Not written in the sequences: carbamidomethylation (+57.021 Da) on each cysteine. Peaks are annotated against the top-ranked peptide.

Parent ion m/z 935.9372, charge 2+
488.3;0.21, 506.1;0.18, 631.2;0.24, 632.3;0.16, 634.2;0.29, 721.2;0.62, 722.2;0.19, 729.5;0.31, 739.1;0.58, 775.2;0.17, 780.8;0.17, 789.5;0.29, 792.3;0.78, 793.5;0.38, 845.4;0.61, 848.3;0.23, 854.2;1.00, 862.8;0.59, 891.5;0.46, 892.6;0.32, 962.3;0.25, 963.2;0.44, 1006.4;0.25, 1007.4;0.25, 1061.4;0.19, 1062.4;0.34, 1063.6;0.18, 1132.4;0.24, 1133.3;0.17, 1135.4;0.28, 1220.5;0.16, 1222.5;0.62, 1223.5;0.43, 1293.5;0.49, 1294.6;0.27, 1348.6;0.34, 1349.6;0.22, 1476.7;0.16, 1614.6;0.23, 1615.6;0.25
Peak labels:
* 506.1 = y4+
* 634.2 = y5+ +K
* 721.2 = y6+ +S
* 792.3 = y7+ +A
* 891.5 = y8+ +V
* 1006.4 = y9+ +D
* 1135.4 = y10+ +E
* 1222.5 = y11+ +S
* 1293.5 = y12+ +A
* 1614.6 = y15+ +SSF
* 775.2 = y7-NH3+
* 631.2 = b6-H2O+
* 848.3 = b8-NH3+
* 962.3 = b9-H2O+
* 1061.4 = b10-H2O+
* 1062.4 = b10-NH3+
* 1132.4 = b11-H2O+
* 1220.5 = b12-NH3+
* 1476.7 = b14-NH3+
* 722.2 = y6+ M+1
* 793.5 = y7+ M+1
* 892.6 = y8+ M+1
* 1063.6 = b10-NH3+ M+1
* 1133.3 = b11-H2O+ M+1
* 1223.5 = y11+ M+1
* 1294.6 = y12+ M+1
* 1615.6 = y15+ M+1
Candidate peptides: {"QKSSFASEDVASKQTEE": "99%"}
Elemental formula: C77H123N21O33
Theoretical neutral mass: 1869.8592 Da
Intensity explained: 62%
Backbone bonds with an ion: 10 of 16
Organism: Schizosaccharomyces pombe
Precursor neutral mass: 1869.860 Da
Order taken from the database: Q1-K2, S3-F5, Q14-E17

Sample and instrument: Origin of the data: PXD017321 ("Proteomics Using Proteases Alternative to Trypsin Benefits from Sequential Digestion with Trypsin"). Organism(s): Schizosaccharomyces pombe OY26. The sample: strain: oy26; material: whole cell lysate; extract: in-gel digest with GluC. Proteolysis was carried out with Glu-C. Recorded with CID fragmentation (instrument: LTQ Orbitrap Elite). MS2 resolution: low (0.5 m/z tolerance).